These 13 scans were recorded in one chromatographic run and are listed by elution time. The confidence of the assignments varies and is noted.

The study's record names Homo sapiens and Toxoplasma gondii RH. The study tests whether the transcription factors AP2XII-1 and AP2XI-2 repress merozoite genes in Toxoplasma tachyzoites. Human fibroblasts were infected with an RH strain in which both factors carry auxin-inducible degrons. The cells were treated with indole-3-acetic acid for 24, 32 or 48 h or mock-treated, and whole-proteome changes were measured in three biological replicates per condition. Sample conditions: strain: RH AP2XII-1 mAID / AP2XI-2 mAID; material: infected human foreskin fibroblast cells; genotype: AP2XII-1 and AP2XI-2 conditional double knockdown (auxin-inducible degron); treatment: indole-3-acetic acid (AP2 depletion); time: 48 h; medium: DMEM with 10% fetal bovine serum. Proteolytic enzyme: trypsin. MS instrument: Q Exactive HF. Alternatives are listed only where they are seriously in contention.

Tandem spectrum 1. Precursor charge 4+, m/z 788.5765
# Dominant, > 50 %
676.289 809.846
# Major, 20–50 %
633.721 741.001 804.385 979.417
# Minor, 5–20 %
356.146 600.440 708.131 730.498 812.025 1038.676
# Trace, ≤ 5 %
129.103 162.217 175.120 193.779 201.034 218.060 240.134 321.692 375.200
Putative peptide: GC(+57.02)EEEN(+0.98)GREDVEKPEESNEEKGEDAER [55%]; else something else [45%]
Interpreted peaks: 175.120 is y1, 218.060 is b2, 356.146 is int PEE, 375.200 is y3, 676.289 is y6, 804.385 is y7, 809.846 is y14^2

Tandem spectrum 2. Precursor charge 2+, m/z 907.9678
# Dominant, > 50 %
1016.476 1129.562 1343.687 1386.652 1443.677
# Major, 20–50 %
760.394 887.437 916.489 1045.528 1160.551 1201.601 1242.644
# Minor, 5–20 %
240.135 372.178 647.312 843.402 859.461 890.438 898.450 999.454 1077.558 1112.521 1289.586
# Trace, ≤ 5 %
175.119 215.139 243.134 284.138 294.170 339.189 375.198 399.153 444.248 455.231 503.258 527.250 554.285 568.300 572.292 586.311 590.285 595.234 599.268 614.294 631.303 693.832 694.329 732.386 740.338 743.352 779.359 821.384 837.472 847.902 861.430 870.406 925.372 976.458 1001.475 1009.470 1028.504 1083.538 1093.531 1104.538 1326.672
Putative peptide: LEEVTLLEQQQQAER selected as M+1 [99%]
Interpreted peaks: 175.119 is y1, 215.139 is a2, 243.134 is b2, 372.178 is b3, 375.198 is y3, 503.258 is y4, 554.285 is b5-H2O, 572.292 is b5, 614.294 is y5-NH3, 870.406 is y7-NH3, 887.437 is y7, 999.454 is y8-NH3, 1016.476 is y8, 1129.562 is y9, 1242.644 is y10, 1326.672 is y11-NH3, 1343.687 is y11

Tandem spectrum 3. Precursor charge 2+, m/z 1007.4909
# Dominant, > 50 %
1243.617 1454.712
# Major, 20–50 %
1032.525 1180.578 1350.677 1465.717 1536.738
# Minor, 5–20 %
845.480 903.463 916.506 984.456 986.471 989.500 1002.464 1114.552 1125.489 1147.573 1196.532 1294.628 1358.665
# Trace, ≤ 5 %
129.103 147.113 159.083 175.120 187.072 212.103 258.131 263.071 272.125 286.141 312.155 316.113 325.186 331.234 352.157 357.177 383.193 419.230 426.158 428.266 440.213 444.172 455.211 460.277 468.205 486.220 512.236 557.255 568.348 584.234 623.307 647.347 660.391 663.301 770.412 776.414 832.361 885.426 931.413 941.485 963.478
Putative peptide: GLDAEAPNPDDAGQSIEALK selected as M+3 [99%]
Interpreted peaks: 129.103 is y1-H2O, 147.113 is y1, 187.072 is int DA, 212.103 is int PN, 272.125 is int AEA, 286.141 is b3, 316.113 is int DAE, 331.234 is y3, 357.177 is b4, 460.277 is y4, 468.205 is b5-H2O, 486.220 is b5, 557.255 is b6, 584.234 is int PDDAGQ, 660.391 is y6, 845.480 is y8, 916.506 is y9, 1243.617 is y12, 1454.712 is y14

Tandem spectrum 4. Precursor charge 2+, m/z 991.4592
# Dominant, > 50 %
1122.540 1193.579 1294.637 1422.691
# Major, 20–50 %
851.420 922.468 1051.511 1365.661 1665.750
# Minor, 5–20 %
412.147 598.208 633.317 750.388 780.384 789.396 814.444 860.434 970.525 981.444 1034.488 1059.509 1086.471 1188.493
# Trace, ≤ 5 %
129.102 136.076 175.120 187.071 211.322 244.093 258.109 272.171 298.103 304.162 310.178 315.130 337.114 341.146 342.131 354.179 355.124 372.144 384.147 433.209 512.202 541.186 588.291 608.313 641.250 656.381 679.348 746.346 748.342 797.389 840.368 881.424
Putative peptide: QDAGGEGATAAEAAFSLEER selected as M+2 [99%]
Interpreted peaks: 175.120 is y1, 187.071 is int DA, 244.093 is b2, 258.109 is int EGA, 298.103 is b3-NH3, 304.162 is y2, 315.130 is b3, 355.124 is b4-NH3, 372.144 is b4, 412.147 is b5-NH3, 433.209 is y3, 541.186 is b6-NH3, 588.291 is y11-H2O^2, 598.208 is b7-NH3, 633.317 is y5, 780.384 is y6, 851.420 is y7, 922.468 is y8, 981.444 is parent-H2O^2, 1034.488 is y9-NH3, 1051.511 is y9, 1122.540 is y10, 1193.579 is y11, 1294.637 is y12, 1365.661 is y13, 1422.691 is y14, 1665.750 is y17

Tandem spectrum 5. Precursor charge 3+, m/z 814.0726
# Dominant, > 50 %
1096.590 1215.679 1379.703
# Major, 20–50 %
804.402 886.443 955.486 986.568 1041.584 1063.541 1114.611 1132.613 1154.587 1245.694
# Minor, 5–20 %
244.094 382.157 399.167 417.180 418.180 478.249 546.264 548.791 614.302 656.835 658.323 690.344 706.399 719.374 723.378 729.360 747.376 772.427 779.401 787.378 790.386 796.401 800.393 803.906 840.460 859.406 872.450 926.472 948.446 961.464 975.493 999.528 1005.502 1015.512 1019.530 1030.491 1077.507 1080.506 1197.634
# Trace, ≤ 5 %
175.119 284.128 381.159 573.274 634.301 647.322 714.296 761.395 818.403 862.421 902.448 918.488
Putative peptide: NEAPPNTHSIPGEPLYNYASIR [90%]
Interpreted peaks: 175.119 is y1, 244.094 is b2, 548.791 is y9^2, 690.344 is y12^2, 723.378 is y6, 859.406 is b16^2, 886.443 is y7, 999.528 is y8, 1063.541 is y19^2, 1096.590 is y9, 1154.587 is y21-H2O^2, 1379.703 is y12

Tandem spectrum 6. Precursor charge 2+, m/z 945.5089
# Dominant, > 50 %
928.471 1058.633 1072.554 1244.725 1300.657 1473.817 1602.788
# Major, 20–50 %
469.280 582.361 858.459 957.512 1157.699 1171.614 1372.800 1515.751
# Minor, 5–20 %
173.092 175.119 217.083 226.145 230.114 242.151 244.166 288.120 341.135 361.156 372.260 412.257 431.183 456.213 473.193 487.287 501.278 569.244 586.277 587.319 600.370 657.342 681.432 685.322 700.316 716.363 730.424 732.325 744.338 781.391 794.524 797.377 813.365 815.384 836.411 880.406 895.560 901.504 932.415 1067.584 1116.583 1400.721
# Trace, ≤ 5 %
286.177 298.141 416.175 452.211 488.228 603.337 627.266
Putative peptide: SEAQTQSVYTLVLGPAPK selected as M+1 [99%]
Interpreted peaks: 217.083 is b2, 244.166 is y2, 288.120 is b3, 412.257 is y4, 416.175 is b4, 469.280 is y5, 582.361 is y6, 627.266 is b6-H2O, 681.432 is y7, 732.325 is b7, 794.524 is y8, 813.365 is b8-H2O, 895.560 is y9, 901.504 is y17^2, 1058.633 is y10, 1157.699 is y11, 1244.725 is y12, 1372.800 is y13, 1473.817 is y14

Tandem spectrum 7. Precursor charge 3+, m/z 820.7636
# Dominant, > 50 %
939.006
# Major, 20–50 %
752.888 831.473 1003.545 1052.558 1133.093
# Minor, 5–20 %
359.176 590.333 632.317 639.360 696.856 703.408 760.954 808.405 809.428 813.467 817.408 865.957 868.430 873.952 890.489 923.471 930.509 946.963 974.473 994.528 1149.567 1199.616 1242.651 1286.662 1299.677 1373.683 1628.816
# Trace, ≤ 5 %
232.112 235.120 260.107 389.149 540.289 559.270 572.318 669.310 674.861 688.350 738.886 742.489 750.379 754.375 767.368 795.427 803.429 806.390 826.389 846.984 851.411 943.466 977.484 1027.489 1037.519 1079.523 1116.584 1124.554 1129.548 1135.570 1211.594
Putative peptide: HPLLEIQPGTSSFIANDVHLDR selected as M+1 [99%]
Interpreted peaks: 235.120 is b2, 540.289 is y4, 572.318 is b5-H2O, 590.333 is b5, 639.360 is y5, 703.408 is b6, 754.375 is y6, 806.390 is y15-NH3^2, 813.467 is b7-H2O, 831.473 is b7, 851.411 is y7-NH3, 868.430 is y7, 1052.558 is y9, 1199.616 is y10, 1242.651 is b12-H2O, 1286.662 is y11, 1373.683 is y12, 1628.816 is y15

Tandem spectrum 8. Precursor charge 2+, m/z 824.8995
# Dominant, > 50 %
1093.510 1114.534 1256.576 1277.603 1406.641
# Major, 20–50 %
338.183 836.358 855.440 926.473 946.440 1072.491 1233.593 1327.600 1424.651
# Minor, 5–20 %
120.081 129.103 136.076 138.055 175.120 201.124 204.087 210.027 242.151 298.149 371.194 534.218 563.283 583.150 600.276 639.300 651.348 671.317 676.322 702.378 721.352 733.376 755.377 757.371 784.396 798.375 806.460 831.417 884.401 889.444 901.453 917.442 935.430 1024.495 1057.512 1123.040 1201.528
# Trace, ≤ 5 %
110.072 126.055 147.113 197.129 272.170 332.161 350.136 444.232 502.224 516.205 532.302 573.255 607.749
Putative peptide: LQEYGMAAIAFDYR selected as M+1 [99%]
Interpreted peaks: 120.081 is imm. F, 136.076 is imm. Y, 175.120 is y1, 242.151 is b2, 338.183 is y2, 350.136 is int EYG, 371.194 is b3, 600.276 is y4, 639.300 is y11^2, 671.317 is y5, 784.396 is y6, 855.440 is y7, 926.473 is y8, 1057.512 is y9, 1114.534 is y10, 1277.603 is y11, 1406.641 is y12

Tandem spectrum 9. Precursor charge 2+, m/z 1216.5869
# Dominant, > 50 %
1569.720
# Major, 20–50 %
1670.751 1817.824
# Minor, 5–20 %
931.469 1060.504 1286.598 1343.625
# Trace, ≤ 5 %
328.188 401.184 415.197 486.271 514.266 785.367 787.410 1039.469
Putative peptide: VLDWVFTPEGPEEGSPEALAMR selected as M+2 [90%]
Interpreted peaks: 328.188 is b3, 401.184 is int DWV, 415.197 is int LDW, 486.271 is a4, 514.266 is b4, 785.367 is y15^2, 787.410 is y7, 931.469 is y9, 1060.504 is y10, 1286.598 is y12, 1343.625 is y13, 1569.720 is y15, 1670.751 is y16, 1817.824 is y17

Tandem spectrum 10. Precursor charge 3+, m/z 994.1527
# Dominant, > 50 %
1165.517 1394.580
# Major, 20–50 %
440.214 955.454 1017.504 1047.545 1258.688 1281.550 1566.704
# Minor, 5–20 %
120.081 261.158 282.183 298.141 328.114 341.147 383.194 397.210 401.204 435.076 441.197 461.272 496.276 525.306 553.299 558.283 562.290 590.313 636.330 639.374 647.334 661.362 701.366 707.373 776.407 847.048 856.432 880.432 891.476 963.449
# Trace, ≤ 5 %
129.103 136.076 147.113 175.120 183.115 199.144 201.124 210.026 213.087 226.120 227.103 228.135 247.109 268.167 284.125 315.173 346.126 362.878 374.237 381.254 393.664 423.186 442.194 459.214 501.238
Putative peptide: VVDSIFSLPDQVLTANDGDGC(+57.02)SVESLGGK selected as M+1 [90%]
Interpreted peaks: 120.081 is imm. F, 129.103 is y1-H2O, 147.113 is y1, 199.144 is b2, 228.135 is int LGG, 261.158 is y3, 341.147 is int PDQ, 374.237 is y4, 383.194 is b4-H2O, 401.204 is b4, 440.214 is int PDQV, 461.272 is y5, 496.276 is b5-H2O, 553.299 is int PDQVL, 590.313 is y6, 661.362 is b6, 776.407 is y8, 1165.517 is y12, 1394.580 is y14

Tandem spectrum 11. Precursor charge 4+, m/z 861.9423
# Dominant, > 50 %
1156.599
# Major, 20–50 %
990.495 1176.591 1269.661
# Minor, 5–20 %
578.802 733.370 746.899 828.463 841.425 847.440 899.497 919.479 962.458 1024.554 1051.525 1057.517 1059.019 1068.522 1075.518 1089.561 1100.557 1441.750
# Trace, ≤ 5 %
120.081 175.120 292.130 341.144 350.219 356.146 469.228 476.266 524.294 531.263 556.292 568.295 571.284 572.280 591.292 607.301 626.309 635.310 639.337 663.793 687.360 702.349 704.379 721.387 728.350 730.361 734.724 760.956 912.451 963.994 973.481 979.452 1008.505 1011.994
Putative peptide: AYGLTTPEEIVAPSLM(+15.99)AQN(+0.98)ATLPFAHIDMLGR [55%]; else AYGLTTPEEIVAPSLM(+15.99)AQNATLPFAHIDMLGR selected as M+1 [20%]; else AYGLTTPEEIVAPSLM(+15.99)AQ(+0.98)NATLPFAHIDMLGR [10%]
Interpreted peaks for the first candidate: 120.081 is imm. F, 175.120 is y1, 292.130 is b3, 356.146 is int PEE, 469.228 is int PEEI, 476.266 is y4, 578.802 is y10^2, 591.292 is y5, 607.301 is b6, 639.337 is int PEEIVA, 687.360 is y6-NH3, 704.379 is y6, 721.387 is y13^2, 841.425 is y7, 962.458 is b9, 1008.505 is y18^2, 1057.517 is b10-H2O, 1075.518 is b10, 1100.557 is y20^2, 1156.599 is y10, 1176.591 is y22-H2O^2, 1269.661 is y11, 1441.750 is y13

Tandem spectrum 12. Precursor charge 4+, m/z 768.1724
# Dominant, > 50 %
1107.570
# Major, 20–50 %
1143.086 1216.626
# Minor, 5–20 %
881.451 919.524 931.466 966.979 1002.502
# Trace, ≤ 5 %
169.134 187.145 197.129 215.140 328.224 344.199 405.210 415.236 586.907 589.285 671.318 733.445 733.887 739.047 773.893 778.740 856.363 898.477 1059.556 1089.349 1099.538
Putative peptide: TLLLPVFAPLAAVSEGRPVFHVFSDTER selected as M+1 [90%]
Interpreted peaks: 187.145 is a2, 197.129 is b2-H2O, 215.140 is b2, 328.224 is b3, 344.199 is int PVF, 405.210 is y3, 415.236 is int PVFA, 773.893 is y13^2, 931.466 is y16^2, 966.979 is y17^2, 1002.502 is y18^2, 1107.570 is y20^2, 1143.086 is y21^2, 1216.626 is y22^2

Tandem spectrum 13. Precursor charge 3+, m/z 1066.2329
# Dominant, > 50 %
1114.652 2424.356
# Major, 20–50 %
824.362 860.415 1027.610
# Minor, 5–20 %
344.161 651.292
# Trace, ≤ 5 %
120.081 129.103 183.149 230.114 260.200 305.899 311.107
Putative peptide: M(+15.99)YAEALELIPYTLAENAGLSPLEIVTDLK selected as M+3 [60%]; else something else [40%]
Interpreted peaks: 129.103 is y1-H2O, 260.200 is y2, 311.107 is b2, 824.362 is b7, 1027.610 is y9, 1114.652 is y10